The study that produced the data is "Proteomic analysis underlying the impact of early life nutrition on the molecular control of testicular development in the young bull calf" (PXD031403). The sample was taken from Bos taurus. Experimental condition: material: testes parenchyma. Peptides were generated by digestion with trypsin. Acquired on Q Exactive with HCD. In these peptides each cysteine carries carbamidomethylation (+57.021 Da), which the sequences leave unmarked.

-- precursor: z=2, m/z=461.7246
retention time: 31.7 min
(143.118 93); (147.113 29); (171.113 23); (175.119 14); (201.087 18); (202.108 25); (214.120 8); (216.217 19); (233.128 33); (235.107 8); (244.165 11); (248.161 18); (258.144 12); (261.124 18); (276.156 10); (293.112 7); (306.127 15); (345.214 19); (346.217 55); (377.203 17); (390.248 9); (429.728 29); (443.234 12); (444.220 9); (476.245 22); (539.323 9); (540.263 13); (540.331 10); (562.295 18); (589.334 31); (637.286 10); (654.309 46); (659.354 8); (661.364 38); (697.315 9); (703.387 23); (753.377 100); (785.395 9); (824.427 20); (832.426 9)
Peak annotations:
147.113 y1
306.127 a2
429.728 p-CH4SO(2+)
476.245 y5
589.334 y6
Best candidate: M(ox)WITNGGK
Probability correct: 0.90
Other contenders: none found
Formula: C40H63N11O12S; Precursor error: -3.5 ppm; Cleavages seen: 3 of 7; Protein: Medium-chain specific acyl-CoA dehydrogenase, mitochondrial (ACADM, Q3SZB4); Order taken from the database: M1-W2, T4-G7